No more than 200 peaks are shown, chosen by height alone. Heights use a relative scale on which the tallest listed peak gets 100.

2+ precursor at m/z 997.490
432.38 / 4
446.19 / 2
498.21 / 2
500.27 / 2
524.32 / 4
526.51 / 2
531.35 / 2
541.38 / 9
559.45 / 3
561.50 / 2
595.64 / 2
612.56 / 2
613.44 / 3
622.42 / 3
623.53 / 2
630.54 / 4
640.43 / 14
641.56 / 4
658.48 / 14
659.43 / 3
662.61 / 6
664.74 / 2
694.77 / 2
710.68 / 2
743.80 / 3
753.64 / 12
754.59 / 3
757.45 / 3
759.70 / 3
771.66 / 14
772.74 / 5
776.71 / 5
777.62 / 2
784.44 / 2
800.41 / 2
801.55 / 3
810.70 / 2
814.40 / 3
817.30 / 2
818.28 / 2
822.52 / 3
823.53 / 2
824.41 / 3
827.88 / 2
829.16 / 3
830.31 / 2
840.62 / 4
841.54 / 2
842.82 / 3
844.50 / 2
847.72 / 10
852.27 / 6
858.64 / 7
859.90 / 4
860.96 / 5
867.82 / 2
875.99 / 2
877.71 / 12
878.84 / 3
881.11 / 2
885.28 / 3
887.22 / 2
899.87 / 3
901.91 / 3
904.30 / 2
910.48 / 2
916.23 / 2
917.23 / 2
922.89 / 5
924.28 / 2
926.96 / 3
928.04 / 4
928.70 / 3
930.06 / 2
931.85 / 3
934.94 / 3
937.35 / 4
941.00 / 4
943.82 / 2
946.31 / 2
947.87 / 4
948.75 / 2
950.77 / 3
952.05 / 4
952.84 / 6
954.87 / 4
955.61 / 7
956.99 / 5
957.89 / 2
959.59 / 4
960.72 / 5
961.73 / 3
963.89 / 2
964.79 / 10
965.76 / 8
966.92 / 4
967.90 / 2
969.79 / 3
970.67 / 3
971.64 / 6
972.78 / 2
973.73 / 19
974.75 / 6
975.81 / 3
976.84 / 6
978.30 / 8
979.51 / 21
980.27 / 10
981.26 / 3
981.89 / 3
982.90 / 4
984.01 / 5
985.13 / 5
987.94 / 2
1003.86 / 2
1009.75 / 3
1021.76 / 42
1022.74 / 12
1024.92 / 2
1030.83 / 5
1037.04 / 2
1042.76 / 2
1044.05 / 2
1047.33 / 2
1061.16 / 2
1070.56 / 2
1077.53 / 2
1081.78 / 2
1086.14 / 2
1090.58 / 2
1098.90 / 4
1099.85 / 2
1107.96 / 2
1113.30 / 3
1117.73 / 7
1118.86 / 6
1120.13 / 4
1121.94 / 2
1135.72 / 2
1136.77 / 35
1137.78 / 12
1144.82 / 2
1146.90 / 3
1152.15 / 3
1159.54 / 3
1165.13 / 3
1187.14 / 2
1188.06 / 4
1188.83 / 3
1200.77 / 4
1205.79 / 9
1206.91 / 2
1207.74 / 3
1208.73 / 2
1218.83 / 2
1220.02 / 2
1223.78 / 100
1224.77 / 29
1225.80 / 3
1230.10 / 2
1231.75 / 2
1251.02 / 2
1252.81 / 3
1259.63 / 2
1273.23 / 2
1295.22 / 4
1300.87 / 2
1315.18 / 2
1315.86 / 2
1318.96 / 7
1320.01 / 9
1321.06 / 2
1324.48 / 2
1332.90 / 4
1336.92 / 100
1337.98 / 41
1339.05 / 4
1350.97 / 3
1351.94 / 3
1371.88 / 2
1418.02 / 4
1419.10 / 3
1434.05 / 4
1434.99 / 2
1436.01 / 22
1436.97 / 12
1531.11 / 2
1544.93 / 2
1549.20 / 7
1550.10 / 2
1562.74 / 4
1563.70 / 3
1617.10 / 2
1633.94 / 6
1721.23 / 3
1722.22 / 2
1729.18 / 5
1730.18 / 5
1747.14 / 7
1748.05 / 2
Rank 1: SWGDLVLSDGSTNTEALTK, confident
Theoretical neutral mass: 1992.9640 Da
Bonds covered: 12 of 18
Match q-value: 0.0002
Neutral mass: 1992.965 Da
Residues whose order the peaks leave open: S1-L5, E15-A16, T18-K19
Ion assignments: 541.38 -> b5-H2O; 559.45 -> b5; 561.50 -> y5; 630.54 -> a6; 640.43 -> b6-H2O; 641.56 -> b6-H2O 13C; 658.48 -> b6; 659.43 -> b6 13C; 662.61 -> y6; 753.64 -> b7-H2O; 754.59 -> b7-H2O 13C; 771.66 -> b7; 772.74 -> b7 13C; 776.71 -> y7; 777.62 -> y7 13C; 840.62 -> b8-H2O; 841.54 -> b8-H2O 13C; 858.64 -> b8; 877.71 -> y8; 878.84 -> y8 13C; 964.79 -> y9; 973.73 -> b9; 974.75 -> b9 13C; 1021.76 -> y10; 1022.74 -> y10 13C; 1117.73 -> b11; 1136.77 -> y11; 1137.78 -> y11 13C; 1200.77 -> b12-H2O; 1205.79 -> y12-H2O; 1206.91 -> y12-H2O 13C; 1218.83 -> b12; 1220.02 -> b12 13C; 1223.78 -> y12; 1224.77 -> y12 13C; 1332.90 -> b13; 1336.92 -> y13; 1337.98 -> y13 13C; 1436.01 -> y14; 1436.97 -> y14 13C; 1544.93 -> b15-H2O; 1633.94 -> b16; 1747.14 -> b17; 1748.05 -> b17 13C

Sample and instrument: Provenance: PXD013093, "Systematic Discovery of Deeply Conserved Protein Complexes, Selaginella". The sample analysed here came from Selaginella moellendorffii. The sample: run type: fraction series; material: green tissue; extract: native protein extract, size exclusion chromatography; fraction: SEC fraction 12. Digestion protease: trypsin. The experiment used Orbitrap Fusion Lumos as its mass spectrometer. Fragments were measured at unit resolution, so match them within 0.5 m/z.